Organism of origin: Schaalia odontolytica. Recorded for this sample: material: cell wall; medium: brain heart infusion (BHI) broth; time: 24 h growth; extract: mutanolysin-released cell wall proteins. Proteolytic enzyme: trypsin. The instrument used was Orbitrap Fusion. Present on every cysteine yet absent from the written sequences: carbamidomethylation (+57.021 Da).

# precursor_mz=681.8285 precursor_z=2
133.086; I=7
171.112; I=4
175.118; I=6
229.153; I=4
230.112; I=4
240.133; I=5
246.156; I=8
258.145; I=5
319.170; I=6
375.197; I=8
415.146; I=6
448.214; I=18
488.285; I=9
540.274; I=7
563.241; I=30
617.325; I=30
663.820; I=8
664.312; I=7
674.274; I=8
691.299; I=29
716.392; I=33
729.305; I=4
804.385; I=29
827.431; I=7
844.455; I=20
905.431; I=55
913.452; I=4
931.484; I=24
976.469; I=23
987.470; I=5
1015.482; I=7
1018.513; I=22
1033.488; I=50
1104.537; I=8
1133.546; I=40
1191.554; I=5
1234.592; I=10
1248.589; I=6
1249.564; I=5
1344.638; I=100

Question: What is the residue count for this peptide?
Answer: Number of residues: 12.

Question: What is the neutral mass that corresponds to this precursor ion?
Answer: M = (m/z − 1.00728) × 2 = 1361.642 Da.

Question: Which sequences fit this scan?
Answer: QTDSSQVEIEAR 99%

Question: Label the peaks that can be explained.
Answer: 175.12 (y1) | 230.11 (b2) | 246.16 (y2) | 375.20 (y3) | 415.15 (b4-17) | 488.29 (y4) | 617.33 (y5) | 716.39 (y6) | 729.31 (b7-17) | 827.43 (y7-17) | 844.46 (y7) | 931.48 (y8) | 1018.51 (y9) | 1133.55 (y10) | 1234.59 (y11)

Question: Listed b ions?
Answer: b2.